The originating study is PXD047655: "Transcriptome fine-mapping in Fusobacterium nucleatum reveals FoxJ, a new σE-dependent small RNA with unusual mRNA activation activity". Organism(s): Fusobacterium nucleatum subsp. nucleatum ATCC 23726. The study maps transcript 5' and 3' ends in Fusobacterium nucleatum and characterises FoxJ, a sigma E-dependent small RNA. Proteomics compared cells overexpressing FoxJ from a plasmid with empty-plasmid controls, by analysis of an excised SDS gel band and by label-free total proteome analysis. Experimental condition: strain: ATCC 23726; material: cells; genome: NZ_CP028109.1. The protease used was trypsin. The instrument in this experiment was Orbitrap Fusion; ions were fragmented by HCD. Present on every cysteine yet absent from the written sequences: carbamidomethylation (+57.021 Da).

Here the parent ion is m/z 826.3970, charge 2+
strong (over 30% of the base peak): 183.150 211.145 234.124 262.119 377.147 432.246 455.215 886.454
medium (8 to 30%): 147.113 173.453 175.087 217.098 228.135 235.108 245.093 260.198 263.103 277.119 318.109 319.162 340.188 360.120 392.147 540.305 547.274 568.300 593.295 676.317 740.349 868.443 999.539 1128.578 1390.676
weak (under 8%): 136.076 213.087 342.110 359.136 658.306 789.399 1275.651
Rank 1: NFDFELPLEDLGDK
Estimated probability: 0.70
Other possibilities: NFDFELPIEDLGDK (prob. 0.30)
Measured neutral mass: 1650.779 Da
Peak identities (first sequence):
147.11: y1
319.16: y3
432.25: y4
547.27: y5
676.32: y6
789.40: y7
886.45: y8
999.54: y9
1128.58: y10
1275.65: y11
262.12: b2
377.15: b3
658.31: y6-H2O
868.44: y8-H2O
245.09: b2-NH3
359.14: b3-H2O
360.12: b3-NH3
234.12: a2
183.15: internal LP-CO
211.15: internal LP
235.11: internal FD-CO
263.10: internal FD
277.12: internal FE
340.19: internal ELP
392.15: internal DFE
455.22: internal PLED
568.30: internal PLEDL